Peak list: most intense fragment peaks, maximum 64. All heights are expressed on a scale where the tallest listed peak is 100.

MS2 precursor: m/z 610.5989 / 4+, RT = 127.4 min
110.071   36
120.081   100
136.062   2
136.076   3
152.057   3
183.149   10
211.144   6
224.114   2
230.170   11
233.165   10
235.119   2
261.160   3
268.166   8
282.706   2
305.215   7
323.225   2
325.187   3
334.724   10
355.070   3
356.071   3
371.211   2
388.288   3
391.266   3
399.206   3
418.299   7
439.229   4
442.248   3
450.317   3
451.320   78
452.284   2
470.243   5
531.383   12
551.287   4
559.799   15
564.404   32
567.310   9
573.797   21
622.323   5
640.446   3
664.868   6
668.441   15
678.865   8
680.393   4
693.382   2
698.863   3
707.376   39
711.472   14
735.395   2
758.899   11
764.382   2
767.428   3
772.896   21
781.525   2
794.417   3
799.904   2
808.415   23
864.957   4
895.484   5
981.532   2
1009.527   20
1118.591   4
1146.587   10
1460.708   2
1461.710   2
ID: [TMTpro]-FDLSQNHPLGMAIFLK[TMTpro]
Match confidence: 99%
Theoretical neutral mass: 2438.3641 Da; Precursor mass error: +1.0 ppm; Bonds covered: 15 of 15; Order taken from the database: none
Labelled peaks:
m/z 110.071: immonium H
m/z 120.081: immonium F
m/z 183.149: internal PL-28
m/z 211.144: internal PL
m/z 233.165: internal IF-28
m/z 235.119: internal HP
m/z 261.160: internal IF
m/z 268.166: internal PLG
m/z 282.706: y2^2
m/z 305.215: intact tag
m/z 399.206: internal PLGM
m/z 451.320: y1
m/z 452.284: b1
m/z 470.243: internal PLGMA
m/z 564.404: y2
m/z 567.310: b2
m/z 573.797: b7^2
m/z 622.323: b8^2
m/z 678.865: b9^2
m/z 680.393: b3
m/z 698.863: b10-17^2
m/z 707.376: b10^2
m/z 711.472: y3
m/z 764.382: b11-17^2
m/z 767.428: b4
m/z 772.896: b11^2
m/z 799.904: b12-17^2
m/z 808.415: b12^2
m/z 864.957: b13^2
m/z 895.484: b5
m/z 981.532: a6
m/z 1009.527: b6
m/z 1118.591: a7
m/z 1146.587: b7

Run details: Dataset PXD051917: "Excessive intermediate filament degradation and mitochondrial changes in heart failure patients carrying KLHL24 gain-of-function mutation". Taxonomy: Homo sapiens. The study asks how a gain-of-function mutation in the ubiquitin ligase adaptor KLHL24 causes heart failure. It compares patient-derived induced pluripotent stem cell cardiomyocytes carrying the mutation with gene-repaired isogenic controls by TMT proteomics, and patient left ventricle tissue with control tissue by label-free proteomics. The peptides result from digestion with trypsin. The measurements used Orbitrap Exploris 480 as the mass spectrometer and HCD for fragmentation.